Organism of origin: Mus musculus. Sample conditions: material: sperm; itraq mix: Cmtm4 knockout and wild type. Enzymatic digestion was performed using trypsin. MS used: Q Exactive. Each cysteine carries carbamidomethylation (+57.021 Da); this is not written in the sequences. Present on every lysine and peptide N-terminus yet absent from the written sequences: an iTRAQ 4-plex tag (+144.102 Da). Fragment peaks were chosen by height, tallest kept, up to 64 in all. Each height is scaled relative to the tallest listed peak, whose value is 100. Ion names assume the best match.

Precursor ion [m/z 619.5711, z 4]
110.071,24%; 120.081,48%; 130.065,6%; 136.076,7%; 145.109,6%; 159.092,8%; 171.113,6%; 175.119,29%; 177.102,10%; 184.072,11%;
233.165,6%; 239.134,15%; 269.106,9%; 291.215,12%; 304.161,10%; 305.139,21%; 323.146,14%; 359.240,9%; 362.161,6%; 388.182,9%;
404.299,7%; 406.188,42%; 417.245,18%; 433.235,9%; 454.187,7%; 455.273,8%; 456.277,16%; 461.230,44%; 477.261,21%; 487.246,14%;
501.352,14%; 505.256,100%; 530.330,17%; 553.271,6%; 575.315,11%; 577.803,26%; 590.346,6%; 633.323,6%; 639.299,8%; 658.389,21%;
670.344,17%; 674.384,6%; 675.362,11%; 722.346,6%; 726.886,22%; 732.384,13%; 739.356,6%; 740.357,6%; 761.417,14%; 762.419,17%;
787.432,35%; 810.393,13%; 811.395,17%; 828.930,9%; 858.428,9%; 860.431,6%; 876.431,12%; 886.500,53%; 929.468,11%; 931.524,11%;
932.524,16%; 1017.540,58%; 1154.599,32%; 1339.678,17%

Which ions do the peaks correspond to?
110.071 imm(H), 120.081 imm(F), 145.109 whole tag, 171.113 internal IG, 175.119 y1, 269.106 internal HM, 304.161 y2, 305.139 b1, 323.146 internal GQH, 406.188 b2, 417.245 y3, 454.187 internal GQHM, 477.261 a3, 487.246 b3-H2O, 505.256 b3, 530.330 y4, 577.803 y9++, 633.323 y10-NH3++, 658.389 y5, 670.344 y11++, 675.362 b5, 726.886 y12++, 732.384 b6, 787.432 y6, 828.930 y14++, 858.428 b8-H2O, 876.431 b8, 886.500 y7, 929.468 y17++, 1017.540 y8, 1154.599 y9, 1339.678 y11

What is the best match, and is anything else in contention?
CTVIGGSGFLGQHMVEQLLER (secure, 99%)

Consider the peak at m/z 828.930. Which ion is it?
The ion y14++ gives the peak at m/z 828.930; it corresponds to the last 14 residues (GFLGQHMVEQLLER), charge 2+.

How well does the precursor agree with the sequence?
The error is +0.9 ppm relative to the theoretical m/z of 619.5706.